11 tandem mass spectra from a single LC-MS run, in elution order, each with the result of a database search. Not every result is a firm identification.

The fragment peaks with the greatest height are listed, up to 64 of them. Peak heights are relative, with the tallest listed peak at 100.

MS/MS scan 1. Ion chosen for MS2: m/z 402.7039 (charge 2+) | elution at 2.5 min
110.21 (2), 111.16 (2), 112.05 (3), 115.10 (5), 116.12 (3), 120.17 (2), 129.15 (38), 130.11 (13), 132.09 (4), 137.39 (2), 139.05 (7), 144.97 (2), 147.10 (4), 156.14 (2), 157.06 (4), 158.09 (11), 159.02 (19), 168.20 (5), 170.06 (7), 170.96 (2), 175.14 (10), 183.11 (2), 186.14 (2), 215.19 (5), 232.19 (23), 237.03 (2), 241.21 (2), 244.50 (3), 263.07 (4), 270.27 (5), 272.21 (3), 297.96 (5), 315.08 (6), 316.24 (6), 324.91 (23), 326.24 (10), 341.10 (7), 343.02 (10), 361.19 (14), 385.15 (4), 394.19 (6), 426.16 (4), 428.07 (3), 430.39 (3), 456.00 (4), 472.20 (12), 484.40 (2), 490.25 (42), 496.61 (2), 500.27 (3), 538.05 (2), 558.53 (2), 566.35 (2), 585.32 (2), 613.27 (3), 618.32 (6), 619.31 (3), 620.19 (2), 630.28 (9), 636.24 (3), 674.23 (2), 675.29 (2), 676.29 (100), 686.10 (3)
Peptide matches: {"QDAFPAR": "toss-up"}
Fragment annotation:
157.06,y1-H2O
158.09,y1-NH3
175.14,y1
315.08,b3
326.24,y3-NH3
343.02,y3
472.20,y4-H2O
490.25,y4
613.27,b6-NH3
630.28,b6
676.29,y6

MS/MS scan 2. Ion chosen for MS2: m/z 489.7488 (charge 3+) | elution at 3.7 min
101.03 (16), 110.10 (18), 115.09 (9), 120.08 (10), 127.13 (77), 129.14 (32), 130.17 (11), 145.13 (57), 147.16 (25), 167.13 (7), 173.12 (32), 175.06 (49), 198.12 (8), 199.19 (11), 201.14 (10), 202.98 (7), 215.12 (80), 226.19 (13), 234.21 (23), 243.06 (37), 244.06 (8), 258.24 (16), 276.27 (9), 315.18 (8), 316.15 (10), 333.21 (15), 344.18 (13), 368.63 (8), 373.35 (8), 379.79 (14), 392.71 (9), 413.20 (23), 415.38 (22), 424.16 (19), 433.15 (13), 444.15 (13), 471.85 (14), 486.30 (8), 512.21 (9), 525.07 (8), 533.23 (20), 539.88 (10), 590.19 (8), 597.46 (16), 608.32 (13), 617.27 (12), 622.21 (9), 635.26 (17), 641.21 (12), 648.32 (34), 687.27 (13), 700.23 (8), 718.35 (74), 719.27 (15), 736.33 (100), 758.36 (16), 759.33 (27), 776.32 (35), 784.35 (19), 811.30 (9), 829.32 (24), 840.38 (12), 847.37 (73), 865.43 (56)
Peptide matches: unidentified

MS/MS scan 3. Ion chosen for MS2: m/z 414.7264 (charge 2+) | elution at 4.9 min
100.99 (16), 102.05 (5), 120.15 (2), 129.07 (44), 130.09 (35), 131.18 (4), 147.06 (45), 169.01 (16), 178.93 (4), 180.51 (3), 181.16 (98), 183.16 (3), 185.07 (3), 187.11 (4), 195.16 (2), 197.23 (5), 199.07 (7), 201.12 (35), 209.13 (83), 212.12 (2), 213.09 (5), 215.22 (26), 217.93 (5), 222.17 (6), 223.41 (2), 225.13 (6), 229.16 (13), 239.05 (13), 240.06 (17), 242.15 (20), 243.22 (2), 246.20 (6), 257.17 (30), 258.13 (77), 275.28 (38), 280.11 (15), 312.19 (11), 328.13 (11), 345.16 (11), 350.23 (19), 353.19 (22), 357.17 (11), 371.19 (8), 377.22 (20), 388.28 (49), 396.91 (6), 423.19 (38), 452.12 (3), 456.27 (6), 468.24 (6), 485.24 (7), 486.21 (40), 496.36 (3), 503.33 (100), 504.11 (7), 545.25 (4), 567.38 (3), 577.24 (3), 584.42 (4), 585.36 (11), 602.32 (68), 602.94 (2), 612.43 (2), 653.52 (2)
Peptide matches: {"EPVDLQK": "near certain"}
PTMs: none
Molecular formula: C36H61N9O13
Calculated mass: 827.4389 Da
Bonds covered: 6 of 6
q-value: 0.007
Fragment annotation:
129.07,y1-H2O
147.06,y1
199.07,a2
209.13,b2-H2O
257.17,y2-H2O
275.28,y2
350.23,y6(2+)
388.28,y3
423.19,b4-H2O
485.24,y4-H2O
503.33,y4
584.42,y5-H2O
585.36,y5-NH3
602.32,y5

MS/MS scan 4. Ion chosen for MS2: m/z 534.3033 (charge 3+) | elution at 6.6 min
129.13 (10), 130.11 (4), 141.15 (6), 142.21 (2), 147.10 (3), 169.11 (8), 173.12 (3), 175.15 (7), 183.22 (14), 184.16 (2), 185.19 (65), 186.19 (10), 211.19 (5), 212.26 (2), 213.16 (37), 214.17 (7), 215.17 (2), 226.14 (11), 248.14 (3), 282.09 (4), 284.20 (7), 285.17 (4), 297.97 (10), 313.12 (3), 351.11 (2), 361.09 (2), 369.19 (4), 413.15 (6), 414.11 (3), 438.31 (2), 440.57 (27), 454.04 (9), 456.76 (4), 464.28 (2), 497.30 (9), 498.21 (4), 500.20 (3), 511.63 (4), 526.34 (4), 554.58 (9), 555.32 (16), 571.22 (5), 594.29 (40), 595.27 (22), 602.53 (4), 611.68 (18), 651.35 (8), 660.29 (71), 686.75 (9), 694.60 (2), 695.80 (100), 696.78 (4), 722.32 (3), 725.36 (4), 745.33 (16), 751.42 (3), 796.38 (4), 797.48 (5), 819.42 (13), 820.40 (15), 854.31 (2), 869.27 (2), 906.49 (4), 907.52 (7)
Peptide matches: no confident match

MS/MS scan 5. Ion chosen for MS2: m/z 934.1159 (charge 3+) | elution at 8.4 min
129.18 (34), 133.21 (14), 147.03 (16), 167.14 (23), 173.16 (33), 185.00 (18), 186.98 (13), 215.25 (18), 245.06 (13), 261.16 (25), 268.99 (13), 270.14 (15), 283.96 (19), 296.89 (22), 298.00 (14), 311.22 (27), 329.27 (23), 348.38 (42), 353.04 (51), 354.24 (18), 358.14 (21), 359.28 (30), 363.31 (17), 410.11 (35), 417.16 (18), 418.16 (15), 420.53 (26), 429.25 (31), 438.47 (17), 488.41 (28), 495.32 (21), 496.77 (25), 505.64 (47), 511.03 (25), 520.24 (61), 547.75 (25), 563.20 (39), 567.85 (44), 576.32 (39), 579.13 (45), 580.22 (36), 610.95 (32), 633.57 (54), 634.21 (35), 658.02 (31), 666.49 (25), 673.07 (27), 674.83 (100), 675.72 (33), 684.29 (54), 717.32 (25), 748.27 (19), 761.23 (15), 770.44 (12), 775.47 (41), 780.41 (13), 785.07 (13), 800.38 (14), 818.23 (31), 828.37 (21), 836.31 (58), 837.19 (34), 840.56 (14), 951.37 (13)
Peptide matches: no peptide assigned

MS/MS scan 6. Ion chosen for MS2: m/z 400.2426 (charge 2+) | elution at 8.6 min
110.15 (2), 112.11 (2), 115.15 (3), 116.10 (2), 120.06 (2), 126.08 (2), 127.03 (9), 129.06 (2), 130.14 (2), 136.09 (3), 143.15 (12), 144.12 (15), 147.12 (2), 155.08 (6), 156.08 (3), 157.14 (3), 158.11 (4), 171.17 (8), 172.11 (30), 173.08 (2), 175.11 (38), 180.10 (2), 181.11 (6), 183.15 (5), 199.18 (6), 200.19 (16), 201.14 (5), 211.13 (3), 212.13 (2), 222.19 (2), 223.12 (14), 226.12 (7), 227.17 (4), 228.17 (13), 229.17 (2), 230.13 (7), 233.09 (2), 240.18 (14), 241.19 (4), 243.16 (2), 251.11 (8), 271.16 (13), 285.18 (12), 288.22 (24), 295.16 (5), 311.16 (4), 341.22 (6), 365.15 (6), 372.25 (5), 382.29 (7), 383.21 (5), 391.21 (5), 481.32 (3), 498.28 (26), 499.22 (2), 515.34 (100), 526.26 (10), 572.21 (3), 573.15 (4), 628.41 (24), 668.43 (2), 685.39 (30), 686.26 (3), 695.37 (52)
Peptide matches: {"NGLNLLR": "very likely"}
PTMs: none
Molecular formula: C34H62N12O10
Calculated mass: 798.4712 Da
Bonds covered: 5 of 6
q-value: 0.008
Fragment annotation:
144.12,a2
155.08,b2-NH3
158.11,y1-NH3
172.11,b2
175.11,y1
271.16,y2-NH3
285.18,b3
288.22,y2
498.28,y4-NH3
499.22,y4-NH3 13C
515.34,y4
628.41,y5
668.43,y6-NH3
685.39,y6
686.26,y6 13C

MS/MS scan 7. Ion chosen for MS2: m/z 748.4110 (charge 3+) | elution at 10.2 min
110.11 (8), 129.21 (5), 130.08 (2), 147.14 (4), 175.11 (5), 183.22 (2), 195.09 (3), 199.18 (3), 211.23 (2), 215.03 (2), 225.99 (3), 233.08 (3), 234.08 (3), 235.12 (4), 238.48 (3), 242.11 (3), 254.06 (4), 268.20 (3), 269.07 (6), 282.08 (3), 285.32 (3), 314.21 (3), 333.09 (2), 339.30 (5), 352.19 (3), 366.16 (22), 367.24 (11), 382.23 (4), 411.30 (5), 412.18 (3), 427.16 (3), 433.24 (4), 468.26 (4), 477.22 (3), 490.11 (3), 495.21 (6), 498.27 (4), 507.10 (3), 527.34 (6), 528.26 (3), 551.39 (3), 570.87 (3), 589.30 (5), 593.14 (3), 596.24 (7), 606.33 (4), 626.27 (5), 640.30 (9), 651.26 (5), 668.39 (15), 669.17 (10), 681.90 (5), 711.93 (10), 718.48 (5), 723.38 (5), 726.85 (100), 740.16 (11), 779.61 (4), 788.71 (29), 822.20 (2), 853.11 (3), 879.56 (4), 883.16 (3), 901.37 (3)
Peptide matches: {"KLQQGIPPSGPAGELKFEPHI": "near certain"}
PTMs: none
Molecular formula: C103H163N27O29
Calculated mass: 2242.2110 Da
Bonds covered: 8 of 20
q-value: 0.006
Fragment annotation:
110.11,imm. H
242.11,b2
269.07,y2
352.19,b3-H2O
366.16,y3
477.22,y4-H2O
495.21,y4
498.27,b4
570.87,y10(2+)
640.30,a6
668.39,b6
740.16,y14(2+)
788.71,y15(2+)

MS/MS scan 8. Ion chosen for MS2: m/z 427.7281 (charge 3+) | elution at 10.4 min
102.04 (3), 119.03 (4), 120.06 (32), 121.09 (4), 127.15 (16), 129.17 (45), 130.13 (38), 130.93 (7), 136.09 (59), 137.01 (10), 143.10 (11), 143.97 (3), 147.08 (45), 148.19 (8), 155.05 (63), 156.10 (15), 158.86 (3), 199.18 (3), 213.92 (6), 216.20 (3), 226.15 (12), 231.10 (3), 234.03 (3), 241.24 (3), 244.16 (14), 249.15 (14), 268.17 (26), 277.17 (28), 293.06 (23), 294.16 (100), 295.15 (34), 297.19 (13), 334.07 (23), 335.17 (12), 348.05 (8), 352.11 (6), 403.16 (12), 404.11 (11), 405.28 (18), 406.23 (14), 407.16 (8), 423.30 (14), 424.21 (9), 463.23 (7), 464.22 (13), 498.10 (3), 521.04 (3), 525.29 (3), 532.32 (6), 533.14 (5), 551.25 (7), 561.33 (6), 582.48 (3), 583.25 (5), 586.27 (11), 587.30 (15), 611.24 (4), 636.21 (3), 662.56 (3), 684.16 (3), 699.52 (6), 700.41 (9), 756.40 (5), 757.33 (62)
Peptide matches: no peptide assigned

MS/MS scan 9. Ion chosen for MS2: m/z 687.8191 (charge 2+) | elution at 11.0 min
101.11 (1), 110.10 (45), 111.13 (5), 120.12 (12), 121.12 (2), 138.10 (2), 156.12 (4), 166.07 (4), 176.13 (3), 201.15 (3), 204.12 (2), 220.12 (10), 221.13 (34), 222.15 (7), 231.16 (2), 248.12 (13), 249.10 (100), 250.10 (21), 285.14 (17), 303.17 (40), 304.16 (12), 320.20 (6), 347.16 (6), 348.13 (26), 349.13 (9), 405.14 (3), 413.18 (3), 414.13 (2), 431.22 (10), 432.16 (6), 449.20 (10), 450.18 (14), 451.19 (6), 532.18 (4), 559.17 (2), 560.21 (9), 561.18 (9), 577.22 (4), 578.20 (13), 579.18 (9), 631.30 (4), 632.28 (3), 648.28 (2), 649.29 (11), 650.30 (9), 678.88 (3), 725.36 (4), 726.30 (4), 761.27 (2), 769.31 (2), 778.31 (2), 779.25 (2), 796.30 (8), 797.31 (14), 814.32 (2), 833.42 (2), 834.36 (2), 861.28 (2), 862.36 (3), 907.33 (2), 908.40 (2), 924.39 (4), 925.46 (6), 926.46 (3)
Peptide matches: unidentified

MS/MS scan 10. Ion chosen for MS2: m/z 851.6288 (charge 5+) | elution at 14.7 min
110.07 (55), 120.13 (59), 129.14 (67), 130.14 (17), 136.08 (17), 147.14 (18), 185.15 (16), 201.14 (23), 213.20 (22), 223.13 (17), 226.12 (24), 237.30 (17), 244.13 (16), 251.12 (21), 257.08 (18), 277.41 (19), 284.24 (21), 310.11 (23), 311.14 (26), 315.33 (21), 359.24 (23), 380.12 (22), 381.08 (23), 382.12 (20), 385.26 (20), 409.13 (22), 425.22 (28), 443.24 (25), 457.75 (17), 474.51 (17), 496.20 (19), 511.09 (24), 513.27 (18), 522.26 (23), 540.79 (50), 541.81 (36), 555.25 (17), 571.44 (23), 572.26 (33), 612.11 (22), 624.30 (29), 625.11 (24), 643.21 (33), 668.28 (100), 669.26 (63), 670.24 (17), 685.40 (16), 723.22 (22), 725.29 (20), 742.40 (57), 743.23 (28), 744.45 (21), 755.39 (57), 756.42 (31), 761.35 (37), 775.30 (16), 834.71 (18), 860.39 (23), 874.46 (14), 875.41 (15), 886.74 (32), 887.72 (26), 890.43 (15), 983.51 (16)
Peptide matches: no reliable match

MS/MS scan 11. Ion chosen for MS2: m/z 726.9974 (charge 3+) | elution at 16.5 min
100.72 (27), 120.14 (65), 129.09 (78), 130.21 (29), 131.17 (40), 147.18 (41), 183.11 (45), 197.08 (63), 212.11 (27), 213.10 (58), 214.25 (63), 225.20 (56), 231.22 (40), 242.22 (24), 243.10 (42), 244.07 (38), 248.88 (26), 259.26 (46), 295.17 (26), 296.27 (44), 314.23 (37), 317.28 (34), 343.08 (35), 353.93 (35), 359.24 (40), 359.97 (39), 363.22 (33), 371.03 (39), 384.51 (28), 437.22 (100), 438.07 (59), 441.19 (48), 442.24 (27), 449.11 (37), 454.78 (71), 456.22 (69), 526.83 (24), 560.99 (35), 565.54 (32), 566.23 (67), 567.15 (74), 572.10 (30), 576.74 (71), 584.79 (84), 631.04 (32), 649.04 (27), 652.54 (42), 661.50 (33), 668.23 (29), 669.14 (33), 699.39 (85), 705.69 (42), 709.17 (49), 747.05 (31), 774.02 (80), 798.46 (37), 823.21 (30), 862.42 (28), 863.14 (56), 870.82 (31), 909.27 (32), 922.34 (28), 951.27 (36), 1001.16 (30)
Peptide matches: no peptide assigned

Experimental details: Peptides were produced with trypsin as the protease. The measurements were made on Orbitrap Fusion Lumos. Fragment tolerance: 0.5 m/z.